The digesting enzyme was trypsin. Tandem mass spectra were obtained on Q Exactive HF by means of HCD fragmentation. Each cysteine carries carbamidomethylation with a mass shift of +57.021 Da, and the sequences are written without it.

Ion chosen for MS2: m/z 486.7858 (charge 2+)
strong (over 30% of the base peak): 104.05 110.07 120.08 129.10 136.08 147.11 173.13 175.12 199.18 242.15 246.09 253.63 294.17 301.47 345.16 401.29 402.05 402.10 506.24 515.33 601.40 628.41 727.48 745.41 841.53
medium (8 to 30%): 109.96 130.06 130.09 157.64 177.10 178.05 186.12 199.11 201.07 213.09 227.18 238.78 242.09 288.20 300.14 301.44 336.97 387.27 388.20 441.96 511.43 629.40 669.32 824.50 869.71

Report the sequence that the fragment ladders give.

In neutral form, the 2+ precursor at m/z 486.7858 has a mass of 971.557 Da.

In the y series, reading runs from the C-terminus and begins at water plus a proton (19.018):
y1 175.12: +156.10 = R
y3 387.27: +212.15 = tentatively L/I + V, order unknown
y4 515.33: +128.06 = Q
y5 628.41: +113.08 = L/I
y6 727.48: +99.07 = V
y7 841.53: +114.05 = N
Step from the last y ion to MH+: 131.03 = M

From the N-terminus, the b series, with one proton (1.007) as its origin:
b2 246.09: +245.08 = tentatively M + N, order unknown
b3 345.16: +99.07 = V

So far the sequence reads MNVLQ{212.15}R, with masses in place of the unread parts. Read L as L or I.

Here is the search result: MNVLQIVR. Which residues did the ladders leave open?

The gap of 212.15 is IV, calculated 212.152.
The peptide's calculated mass is 971.559 Da.

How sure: 0.99
Peak labels:
* 175.12 = y1
* 628.41 = y5
* 246.09 = b2
* 104.05 = immonium M
* 727.48 = y6
* 515.33 = y4
* 841.53 = y7
* 345.16 = b3
* 387.27 = y3
* 824.50 = y7-17